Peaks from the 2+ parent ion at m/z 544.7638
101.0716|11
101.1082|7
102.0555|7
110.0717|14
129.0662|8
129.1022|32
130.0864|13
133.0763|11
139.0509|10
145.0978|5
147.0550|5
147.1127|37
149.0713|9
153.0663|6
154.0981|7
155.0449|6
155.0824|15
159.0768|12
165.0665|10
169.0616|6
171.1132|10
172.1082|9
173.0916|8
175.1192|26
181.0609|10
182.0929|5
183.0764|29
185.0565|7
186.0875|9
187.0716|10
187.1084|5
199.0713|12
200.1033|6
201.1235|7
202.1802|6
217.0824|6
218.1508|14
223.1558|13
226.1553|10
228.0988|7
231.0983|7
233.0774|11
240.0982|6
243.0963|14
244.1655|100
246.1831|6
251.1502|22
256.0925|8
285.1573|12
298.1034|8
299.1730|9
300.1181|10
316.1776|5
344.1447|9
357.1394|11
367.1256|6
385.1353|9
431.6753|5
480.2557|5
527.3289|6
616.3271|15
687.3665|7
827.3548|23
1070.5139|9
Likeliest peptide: QADSASAVDPK, secure
Precursor error: -1.4 ppm | Intensity explained: 42% | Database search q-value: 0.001 | Protein: Nucleosome assembly protein 1-like 4a (nap1l4a, A0A2R8Q4J7) | Order not fixed by the main ion series: Q1-A2, D3-S4, S6-D9
Peak annotations: 101.0716 [a1], 101.1082 [Imm-K], 129.1022 [y1-18], 130.0864 [y1-17], 147.1127 [y1], 172.1082 [a2], 182.0929 [b2-18], 183.0764 [b2-17], 200.1033 [b2], 226.1553 [y2-18], 244.1655 [y2], 298.1034 [b3-17], 385.1353 [b4-17], 616.3271 [y6], 687.3665 [y7], 827.3548 [b9-18]

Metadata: The sample material stems from Danio rerio. The sample: material: larval heads. The digesting enzyme was trypsin. Instrument | Q Exactive. The software merged each recognised isotope cluster into one peak at charge 1.